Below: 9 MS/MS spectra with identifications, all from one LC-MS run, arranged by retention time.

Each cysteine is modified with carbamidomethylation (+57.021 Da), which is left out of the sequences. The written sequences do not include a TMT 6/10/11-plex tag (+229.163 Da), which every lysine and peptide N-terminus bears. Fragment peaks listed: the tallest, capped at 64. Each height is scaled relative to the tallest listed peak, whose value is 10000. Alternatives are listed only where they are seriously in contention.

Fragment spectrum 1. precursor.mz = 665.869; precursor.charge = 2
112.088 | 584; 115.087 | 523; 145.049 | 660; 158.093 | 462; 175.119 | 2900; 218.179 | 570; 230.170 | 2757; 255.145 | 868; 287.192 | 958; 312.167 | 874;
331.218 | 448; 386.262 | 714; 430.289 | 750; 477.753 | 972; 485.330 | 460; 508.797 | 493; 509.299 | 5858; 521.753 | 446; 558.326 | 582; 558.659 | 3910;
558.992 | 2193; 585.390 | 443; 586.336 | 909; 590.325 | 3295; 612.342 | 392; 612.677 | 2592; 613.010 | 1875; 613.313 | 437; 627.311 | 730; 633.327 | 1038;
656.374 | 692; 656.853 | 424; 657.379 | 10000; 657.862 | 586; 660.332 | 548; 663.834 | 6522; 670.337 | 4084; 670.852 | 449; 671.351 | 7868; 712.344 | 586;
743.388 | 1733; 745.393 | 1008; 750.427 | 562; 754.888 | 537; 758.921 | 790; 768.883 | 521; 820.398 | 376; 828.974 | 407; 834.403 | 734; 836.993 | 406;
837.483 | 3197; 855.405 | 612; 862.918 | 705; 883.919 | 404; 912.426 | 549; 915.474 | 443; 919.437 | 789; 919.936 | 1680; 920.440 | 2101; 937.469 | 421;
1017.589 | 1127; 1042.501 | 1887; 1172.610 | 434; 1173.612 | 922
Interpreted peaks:
m/z 175.119: y1
m/z 745.393: y6
m/z 586.336: b3
m/z 915.474: b6
m/z 158.093: y1-NH3
m/z 656.853: p-H2O++
m/z 112.088: imm. R-NH3
m/z 230.170: intact tag
Rank 1: LQDQSNIQR - 0.90
Matched intensity: 10% | Bond coverage: 3 of 8

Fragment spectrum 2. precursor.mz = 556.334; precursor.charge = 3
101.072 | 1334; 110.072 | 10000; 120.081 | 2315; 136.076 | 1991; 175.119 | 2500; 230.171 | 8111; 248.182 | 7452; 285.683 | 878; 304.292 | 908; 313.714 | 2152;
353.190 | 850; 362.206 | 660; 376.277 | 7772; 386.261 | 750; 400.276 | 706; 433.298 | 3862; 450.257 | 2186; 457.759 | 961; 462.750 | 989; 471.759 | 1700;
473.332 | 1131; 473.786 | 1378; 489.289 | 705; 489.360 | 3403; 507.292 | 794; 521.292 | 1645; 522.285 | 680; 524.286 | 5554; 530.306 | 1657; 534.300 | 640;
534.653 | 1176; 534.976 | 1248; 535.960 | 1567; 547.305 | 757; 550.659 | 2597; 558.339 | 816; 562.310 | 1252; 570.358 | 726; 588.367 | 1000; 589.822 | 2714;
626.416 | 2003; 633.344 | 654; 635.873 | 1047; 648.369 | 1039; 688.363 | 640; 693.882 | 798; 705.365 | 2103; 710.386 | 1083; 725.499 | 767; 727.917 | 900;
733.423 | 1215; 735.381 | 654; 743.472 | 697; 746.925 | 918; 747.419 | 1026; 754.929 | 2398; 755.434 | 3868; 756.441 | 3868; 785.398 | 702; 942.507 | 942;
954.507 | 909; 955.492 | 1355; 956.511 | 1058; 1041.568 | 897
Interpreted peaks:
m/z 376.277: y1
m/z 489.360: y2
m/z 626.416: y3
m/z 313.714: y3++
m/z 725.499: y4
m/z 942.507: b6
m/z 471.759: b6++
m/z 1041.568: b7
m/z 521.292: b7++
m/z 589.822: b8++
m/z 462.750: b6-H2O++
m/z 550.659: p-NH3+++
m/z 101.072: imm. Q
m/z 110.072: imm. H
m/z 230.171: intact tag
Rank 1: ARPMQEVHIK - 0.90
Matched intensity: 39% | Bond coverage: 4 of 9

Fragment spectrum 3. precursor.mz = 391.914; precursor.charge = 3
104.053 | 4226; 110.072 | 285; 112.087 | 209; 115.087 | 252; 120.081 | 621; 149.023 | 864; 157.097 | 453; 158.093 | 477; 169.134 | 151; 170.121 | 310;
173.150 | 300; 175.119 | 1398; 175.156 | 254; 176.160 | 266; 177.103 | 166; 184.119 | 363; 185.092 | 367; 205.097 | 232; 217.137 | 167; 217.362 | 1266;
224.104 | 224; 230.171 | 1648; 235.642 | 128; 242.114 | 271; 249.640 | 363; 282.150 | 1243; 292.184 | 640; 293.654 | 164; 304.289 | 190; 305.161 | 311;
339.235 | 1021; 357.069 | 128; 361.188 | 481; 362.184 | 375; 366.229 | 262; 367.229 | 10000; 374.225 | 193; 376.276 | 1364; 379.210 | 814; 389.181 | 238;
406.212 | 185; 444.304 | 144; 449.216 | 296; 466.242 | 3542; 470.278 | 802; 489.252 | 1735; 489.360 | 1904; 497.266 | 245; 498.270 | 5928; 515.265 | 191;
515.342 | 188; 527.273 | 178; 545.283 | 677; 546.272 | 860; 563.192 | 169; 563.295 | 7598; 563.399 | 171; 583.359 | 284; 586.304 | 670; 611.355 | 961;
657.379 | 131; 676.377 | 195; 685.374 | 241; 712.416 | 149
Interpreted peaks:
m/z 376.276: y1
m/z 489.360: y2
m/z 374.225: b2
m/z 489.252: b3
m/z 586.304: b4
m/z 685.374: b5
m/z 657.379: a5
m/z 230.171: intact tag
Rank 1: GSDPVLK - 0.90
Matched intensity: 13% | Bond coverage: 5 of 6 | Source protein: Selenoprotein F (Selenof, Q923V8) | Protein's organism: Rattus norvegicus
Likely interfering peptide: HMLPSGFR [z=3] - y1 175.119, y3 379.210, y4 466.242, b2 498.270, y5 563.295, b3 611.355, y6 676.377

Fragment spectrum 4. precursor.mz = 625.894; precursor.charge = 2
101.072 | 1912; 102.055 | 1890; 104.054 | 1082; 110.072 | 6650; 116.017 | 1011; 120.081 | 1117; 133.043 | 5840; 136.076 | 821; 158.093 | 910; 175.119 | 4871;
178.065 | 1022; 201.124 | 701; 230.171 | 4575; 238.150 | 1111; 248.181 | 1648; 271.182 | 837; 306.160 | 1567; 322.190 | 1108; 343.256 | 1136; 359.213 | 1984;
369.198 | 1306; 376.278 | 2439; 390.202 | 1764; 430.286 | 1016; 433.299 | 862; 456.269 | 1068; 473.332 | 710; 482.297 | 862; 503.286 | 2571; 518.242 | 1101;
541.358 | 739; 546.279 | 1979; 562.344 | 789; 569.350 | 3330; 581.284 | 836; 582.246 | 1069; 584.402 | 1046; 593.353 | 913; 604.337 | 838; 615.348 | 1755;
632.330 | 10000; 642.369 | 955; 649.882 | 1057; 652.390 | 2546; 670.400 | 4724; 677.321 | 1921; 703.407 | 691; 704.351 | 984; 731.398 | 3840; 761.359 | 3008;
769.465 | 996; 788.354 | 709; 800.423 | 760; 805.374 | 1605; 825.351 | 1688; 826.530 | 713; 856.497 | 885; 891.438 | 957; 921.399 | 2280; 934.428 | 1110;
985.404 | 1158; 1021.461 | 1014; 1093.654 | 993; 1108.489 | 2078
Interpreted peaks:
m/z 175.119: y1
m/z 343.256: b1
m/z 826.530: b5
m/z 482.297: b6++
m/z 158.093: y1-NH3
m/z 101.072: imm. Q
m/z 102.055: imm. E
m/z 110.072: imm. H
m/z 230.171: intact tag
Rank 1: ILLQEHIR - 0.90
Matched intensity: 20% | Bond coverage: 4 of 7
Likely interfering peptide: EPITVSSEQMSHFR [z=3] - y2 322.190, b2 456.269, y4 546.279, b3 569.350, b4 670.400, y5 677.321, b5 769.465, y6 805.374, b6 856.497, y9 1108.489

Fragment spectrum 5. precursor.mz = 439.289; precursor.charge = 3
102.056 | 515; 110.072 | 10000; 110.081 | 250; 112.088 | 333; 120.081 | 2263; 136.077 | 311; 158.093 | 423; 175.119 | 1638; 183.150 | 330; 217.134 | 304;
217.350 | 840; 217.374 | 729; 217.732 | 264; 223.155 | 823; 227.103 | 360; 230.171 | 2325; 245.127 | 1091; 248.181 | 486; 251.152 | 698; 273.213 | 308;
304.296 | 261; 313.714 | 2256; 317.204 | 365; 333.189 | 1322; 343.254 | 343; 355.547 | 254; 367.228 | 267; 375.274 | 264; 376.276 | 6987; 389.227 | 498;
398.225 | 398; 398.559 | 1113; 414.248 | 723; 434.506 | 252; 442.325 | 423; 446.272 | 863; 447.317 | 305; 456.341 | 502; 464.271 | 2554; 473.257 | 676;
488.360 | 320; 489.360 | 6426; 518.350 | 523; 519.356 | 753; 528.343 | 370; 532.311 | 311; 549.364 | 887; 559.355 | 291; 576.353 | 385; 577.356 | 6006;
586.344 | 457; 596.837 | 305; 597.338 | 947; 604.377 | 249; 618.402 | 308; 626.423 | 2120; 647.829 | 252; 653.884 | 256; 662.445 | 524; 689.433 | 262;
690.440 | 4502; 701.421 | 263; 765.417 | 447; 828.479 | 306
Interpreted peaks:
m/z 376.276: y1
m/z 489.360: y2
m/z 626.423: y3
m/z 313.714: y3++
m/z 317.204: b1
m/z 464.271: b2
m/z 577.356: b3
m/z 690.440: b4
m/z 414.248: b5++
m/z 549.364: a3
m/z 662.445: a4
m/z 223.155: internal-IH-CO
m/z 251.152: internal-IH
m/z 110.072: imm. H
m/z 120.081: imm. F
m/z 230.171: intact tag
Rank 1: SFLIHIK - 0.95 / SFIIHLK - 0.05
Leucine and isoleucine cannot be told apart here.
Matched intensity: 68% | Bond coverage: 6 of 6

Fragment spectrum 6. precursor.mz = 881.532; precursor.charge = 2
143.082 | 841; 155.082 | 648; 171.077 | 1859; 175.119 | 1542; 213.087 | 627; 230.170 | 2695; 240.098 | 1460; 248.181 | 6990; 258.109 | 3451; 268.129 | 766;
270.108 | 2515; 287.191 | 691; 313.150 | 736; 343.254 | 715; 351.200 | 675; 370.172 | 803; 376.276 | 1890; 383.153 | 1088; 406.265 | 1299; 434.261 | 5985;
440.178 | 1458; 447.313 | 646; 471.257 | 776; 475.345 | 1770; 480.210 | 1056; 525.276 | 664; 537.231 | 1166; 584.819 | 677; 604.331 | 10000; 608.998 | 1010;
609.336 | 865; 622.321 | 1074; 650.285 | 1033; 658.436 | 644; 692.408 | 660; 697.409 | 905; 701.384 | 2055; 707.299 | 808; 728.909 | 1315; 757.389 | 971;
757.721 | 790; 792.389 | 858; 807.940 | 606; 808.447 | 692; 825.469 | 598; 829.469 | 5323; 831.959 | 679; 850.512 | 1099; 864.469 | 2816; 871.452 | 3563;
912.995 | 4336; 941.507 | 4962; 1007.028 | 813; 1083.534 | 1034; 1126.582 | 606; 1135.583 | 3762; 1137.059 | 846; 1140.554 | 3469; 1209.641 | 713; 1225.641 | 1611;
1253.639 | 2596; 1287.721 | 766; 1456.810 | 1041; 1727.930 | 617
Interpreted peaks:
m/z 376.276: y1
m/z 475.345: y2
m/z 343.254: b1
m/z 658.436: b4
m/z 1287.721: b9
m/z 230.170: intact tag
Rank 1: ITLTHTLYDVK - 0.90
Matched intensity: 8% | Bond coverage: 4 of 10 | Source protein: Kinesin family member 13B (Kif13b, A0ABK0LK29) | Protein's organism: Rattus norvegicus

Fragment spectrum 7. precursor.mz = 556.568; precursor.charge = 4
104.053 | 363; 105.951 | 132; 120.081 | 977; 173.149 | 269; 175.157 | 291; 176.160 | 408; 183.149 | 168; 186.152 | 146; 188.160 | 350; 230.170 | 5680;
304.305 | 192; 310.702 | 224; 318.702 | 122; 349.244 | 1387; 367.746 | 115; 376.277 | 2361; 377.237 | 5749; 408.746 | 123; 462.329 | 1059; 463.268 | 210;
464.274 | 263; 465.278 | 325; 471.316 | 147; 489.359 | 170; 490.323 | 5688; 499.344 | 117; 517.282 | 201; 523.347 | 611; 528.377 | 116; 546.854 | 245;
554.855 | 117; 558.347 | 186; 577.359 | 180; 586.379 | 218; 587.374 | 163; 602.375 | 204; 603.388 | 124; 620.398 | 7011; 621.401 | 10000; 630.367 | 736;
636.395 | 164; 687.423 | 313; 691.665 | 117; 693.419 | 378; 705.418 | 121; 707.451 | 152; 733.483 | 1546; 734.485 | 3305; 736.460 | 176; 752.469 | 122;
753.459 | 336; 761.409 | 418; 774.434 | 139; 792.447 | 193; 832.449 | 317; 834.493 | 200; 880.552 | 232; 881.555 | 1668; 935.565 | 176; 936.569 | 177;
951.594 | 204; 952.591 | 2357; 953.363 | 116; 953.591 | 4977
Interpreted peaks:
m/z 376.277: y1
m/z 636.395: y3
m/z 318.702: y3++
m/z 693.419: y4
m/z 471.316: b2
m/z 558.347: b3
m/z 705.418: b4
m/z 792.447: b5
m/z 774.434: b5-H2O
m/z 120.081: imm. F
m/z 230.170: intact tag
Rank 1: QLSFSLSAEPIQGPYK - 0.90
Matched intensity: 16% | Bond coverage: 7 of 15

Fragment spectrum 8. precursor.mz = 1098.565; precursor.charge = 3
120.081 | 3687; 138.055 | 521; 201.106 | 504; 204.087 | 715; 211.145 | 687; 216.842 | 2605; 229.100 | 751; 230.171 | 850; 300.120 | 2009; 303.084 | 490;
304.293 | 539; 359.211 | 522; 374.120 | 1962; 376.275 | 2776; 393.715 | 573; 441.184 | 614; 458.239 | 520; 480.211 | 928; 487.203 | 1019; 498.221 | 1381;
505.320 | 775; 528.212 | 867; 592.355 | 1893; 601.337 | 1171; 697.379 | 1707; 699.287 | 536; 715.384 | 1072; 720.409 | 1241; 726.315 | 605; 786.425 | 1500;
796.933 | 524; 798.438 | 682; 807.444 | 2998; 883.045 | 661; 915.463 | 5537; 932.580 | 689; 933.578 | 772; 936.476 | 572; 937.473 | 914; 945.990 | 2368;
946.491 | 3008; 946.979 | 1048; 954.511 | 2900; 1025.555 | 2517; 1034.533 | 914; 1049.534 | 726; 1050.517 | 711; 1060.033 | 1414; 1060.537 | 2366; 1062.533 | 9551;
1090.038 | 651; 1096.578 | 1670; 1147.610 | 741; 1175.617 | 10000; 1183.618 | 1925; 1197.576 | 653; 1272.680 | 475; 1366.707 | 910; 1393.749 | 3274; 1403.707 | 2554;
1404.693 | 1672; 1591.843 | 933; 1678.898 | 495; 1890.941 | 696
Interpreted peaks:
m/z 376.275: y1
m/z 505.320: y2
m/z 592.355: y3
m/z 720.409: y4
m/z 807.444: y5
m/z 954.511: y6
m/z 1025.555: y7
m/z 1096.578: y8
m/z 1183.618: y9
m/z 1393.749: y11
m/z 697.379: y11++
m/z 1591.843: y13
m/z 1678.898: y14
m/z 945.990: y16++
m/z 1060.033: y18++
m/z 359.211: b1
m/z 601.337: b3
m/z 715.384: b4
m/z 786.425: b5
m/z 915.463: b6
m/z 1062.533: b7
m/z 1175.617: b8
m/z 1272.680: b9
m/z 1403.707: b10
m/z 937.473: y6-NH3
m/z 1034.533: a7
m/z 201.106: internal-PM-CO
m/z 211.145: internal-IP
m/z 229.100: internal-PM
m/z 300.120: internal-PDS
m/z 441.184: internal-PMPD
m/z 498.221: internal-PDSPT
m/z 528.212: internal-PMPDS
m/z 120.081: imm. F
m/z 230.171: intact tag
m/z 946.491: y16++ iso1
m/z 1060.537: y18++ iso1
Rank 1: ELENAEFIPMPDSPTPLSAAFSQSEK - 0.99
Matched intensity: 78% | Bond coverage: 21 of 25 | Source protein: Serine/threonine-protein kinase Nek9 (Nek9, A0A8I6AQL7) | Protein's organism: Rattus norvegicus

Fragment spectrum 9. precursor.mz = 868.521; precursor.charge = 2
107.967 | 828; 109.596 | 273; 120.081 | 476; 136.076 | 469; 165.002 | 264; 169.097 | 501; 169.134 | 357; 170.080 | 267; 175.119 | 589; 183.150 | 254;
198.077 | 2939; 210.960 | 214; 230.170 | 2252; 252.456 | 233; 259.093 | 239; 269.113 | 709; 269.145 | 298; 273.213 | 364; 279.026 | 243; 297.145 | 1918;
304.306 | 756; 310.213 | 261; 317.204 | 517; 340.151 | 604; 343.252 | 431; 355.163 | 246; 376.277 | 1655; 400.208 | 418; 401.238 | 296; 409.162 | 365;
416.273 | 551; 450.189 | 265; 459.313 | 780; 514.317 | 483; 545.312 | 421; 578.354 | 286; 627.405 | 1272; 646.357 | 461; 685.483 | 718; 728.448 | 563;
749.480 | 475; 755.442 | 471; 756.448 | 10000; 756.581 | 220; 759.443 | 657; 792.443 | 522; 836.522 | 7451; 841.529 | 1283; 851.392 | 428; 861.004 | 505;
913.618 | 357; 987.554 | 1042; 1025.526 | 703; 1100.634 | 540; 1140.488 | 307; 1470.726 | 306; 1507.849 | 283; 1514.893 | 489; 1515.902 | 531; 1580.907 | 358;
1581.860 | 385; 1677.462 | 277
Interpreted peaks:
m/z 376.277: y1
m/z 749.480: y4
m/z 317.204: b1
m/z 416.273: b2
m/z 545.312: b3
m/z 646.357: b4
m/z 759.443: b5
m/z 987.554: b7
m/z 1100.634: b8
m/z 459.313: y2-CH4SO
m/z 685.483: y4-CH4SO
m/z 836.522: p-CH4SO++
m/z 230.170: intact tag
Rank 1: SVETLLDLIM[+15.9949]K - 0.90
Matched intensity: 33% | Bond coverage: 8 of 10 | Source protein: Ras-related protein Rab-27B (Rab27b, Q99P74) | Protein's organism: Rattus norvegicus

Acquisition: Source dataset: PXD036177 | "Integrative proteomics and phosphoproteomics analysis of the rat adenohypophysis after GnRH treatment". Source species: Rattus norvegicus. Experimental condition: material: adenohypophysis; multiplexed conditions: negative control and GnRH (gonadorelin) treated. Cleavage enzyme: trypsin. Data were collected with HCD fragmentation on Q Exactive HF.